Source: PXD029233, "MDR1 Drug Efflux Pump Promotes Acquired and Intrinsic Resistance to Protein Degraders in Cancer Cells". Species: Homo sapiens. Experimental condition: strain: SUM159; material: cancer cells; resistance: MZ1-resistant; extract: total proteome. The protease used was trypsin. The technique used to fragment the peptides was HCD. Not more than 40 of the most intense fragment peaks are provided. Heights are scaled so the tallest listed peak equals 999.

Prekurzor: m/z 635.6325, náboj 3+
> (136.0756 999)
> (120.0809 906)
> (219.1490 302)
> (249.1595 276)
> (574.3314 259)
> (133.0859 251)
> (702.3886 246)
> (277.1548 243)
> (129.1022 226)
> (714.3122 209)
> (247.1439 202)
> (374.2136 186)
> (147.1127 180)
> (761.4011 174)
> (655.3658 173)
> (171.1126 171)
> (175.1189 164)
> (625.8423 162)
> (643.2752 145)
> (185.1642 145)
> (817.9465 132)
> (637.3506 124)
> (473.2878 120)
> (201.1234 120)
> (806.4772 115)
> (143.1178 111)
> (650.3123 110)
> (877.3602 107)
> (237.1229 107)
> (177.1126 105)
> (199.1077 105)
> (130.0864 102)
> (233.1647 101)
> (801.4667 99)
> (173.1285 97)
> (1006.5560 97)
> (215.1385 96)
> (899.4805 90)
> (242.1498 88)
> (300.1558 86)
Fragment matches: y1+ +K at 147.11, y5+ at 643.28, y6+ +A at 714.31, b2+ +VF at 247.14, y1-H2O+ at 129.10, y1-NH3+ at 130.09, y6-CH4SO+ at 650.31, a2+ at 219.15, IG-CO internal at 143.12, IG internal at 171.11, IGE internal at 300.16, imm F at 120.08, imm Y at 136.08
Best match: VFIGEFAYTYAAM[Oxidation]YDK (prob. 0.90)
Modifications: oxidation on M13 | Formula: C91H125N17O26S | Monoisotopic mass: 1903.8702 Da | Matched intensity: 48% | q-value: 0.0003 | Precursor neutral mass: 1903.876 Da | Residues whose order the peaks leave open: V1-F2, I3-Y10, A12-D15
Likely co-fragmented peptide: TPETLLPFAEAEAFLKK (3+, m/z 635.69): b2+ at 199.11, b6+ at 655.37, y7+ at 806.48, b8+ at 899.48, y9+ at 1006.56